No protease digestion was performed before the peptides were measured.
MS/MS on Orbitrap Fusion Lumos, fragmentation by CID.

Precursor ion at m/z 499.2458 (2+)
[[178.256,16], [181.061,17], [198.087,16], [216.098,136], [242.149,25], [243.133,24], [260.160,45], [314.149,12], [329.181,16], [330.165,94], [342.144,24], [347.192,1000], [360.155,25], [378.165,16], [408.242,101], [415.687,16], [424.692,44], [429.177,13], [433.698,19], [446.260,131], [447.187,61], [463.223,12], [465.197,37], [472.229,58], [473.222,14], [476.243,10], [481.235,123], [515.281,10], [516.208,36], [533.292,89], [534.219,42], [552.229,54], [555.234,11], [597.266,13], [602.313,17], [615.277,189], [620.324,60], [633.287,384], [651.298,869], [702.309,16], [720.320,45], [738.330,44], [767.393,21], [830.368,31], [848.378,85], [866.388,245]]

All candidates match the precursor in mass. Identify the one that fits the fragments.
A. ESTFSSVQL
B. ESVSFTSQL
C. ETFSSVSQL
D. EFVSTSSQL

Result: C, ETFSSVSQL. Matches (b and y ions) = 7 for A, 5 for B, 12 for C and 6 for D.

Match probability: 99%
Peak identities: y3 at 347.19; b6 at 651.30; b6-H2O at 633.29; b8 at 866.39; int(SQ) at 216.10; y4 at 446.26; y3-NH3 at 330.17; y5 at 533.29; b8-H2O at 848.38; b4-H2O at 447.19; y6 at 620.32; b5 at 552.23; y2 at 260.16; b7-H2O at 720.32; b7 at 738.33; b5-H2O at 534.22; b4 at 465.20; b3-H2O at 360.16; y2-H2O at 242.15; y2-NH3 at 243.13; y7 at 767.39; y6-H2O at 602.31; y3-H2O at 329.18; b3 at 378.17; int(SQ-H2O) at 198.09; y5-H2O at 515.28